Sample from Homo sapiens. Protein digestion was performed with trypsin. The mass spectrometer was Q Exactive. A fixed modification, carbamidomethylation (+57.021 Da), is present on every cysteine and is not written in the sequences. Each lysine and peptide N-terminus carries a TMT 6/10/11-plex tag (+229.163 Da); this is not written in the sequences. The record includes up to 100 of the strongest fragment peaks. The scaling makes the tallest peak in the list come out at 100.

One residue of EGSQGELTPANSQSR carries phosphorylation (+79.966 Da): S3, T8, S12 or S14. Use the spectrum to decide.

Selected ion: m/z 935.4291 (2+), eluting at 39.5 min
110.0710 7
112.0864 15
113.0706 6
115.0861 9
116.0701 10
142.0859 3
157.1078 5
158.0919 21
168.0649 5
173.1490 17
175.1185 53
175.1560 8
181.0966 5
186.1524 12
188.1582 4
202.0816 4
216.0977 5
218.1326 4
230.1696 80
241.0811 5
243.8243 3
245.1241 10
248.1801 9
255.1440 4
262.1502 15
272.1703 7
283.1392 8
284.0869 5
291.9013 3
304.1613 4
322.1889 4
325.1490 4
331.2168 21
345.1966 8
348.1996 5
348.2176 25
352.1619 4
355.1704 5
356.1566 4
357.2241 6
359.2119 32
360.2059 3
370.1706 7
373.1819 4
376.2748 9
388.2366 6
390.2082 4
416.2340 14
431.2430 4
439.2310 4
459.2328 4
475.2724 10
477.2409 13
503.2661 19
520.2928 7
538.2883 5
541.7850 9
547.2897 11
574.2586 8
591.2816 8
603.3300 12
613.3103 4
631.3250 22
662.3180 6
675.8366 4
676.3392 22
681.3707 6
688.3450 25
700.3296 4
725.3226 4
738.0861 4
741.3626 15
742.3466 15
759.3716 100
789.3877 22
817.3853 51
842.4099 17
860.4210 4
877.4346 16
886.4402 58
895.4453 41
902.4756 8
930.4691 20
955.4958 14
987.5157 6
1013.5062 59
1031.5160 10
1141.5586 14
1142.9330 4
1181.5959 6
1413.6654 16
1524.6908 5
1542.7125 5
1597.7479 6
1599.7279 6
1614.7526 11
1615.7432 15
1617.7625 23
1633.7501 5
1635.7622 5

T8 accounts for y4 at 477.2409, y5 at 591.2816 and y7 at 759.3716, which S12 cannot do. Placement on T8 fits b4 at 631.3250, b5 at 688.3450 and b6 at 817.3853; placement on S3 does not. Ion evidence (y2 at 262.1502, y4 at 477.2409 and y7 at 759.3716) fits T8, not S14. The modified residue is T8: EGSQGELT(+79.97)PANSQSR.

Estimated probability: 99%
Assigned peaks:
759.3716	y7
230.1696	intact tag
1013.5062	b8-H3PO4
886.4402	prec-H3PO4²⁺
175.1185	y1
817.3853	b6
359.2119	b1
688.3450	b5
631.3250	b4
789.3877	a6
331.2168	a1
158.0919	y1-NH3
930.4691	b7
503.2661	b3
842.4099	y8-H3PO4
1413.6654	y14-H3PO4
741.3626	y7-H2O
742.3466	y7-NH3
262.1502	y2
112.0864	immonium R-NH3
416.2340	b2
955.4958	y9-H3PO4
1141.5586	y11-H3PO4
477.2409	y4
603.3300	a4
245.1241	y2-NH3
475.2724	a3
591.2816	y5
574.2586	y5-NH3
902.4756	a7
283.1392	int PAN
370.1706	int PANS
1597.7479	b14-H3PO4
662.3180	y6
388.2366	a2
1181.5959	b10-H3PO4
216.0977	int SQ
157.1078	y1-H2O
202.0816	int NS
373.1819	y3-NH3
613.3103	b4-H2O
459.2328	y4-H2O
390.2082	y3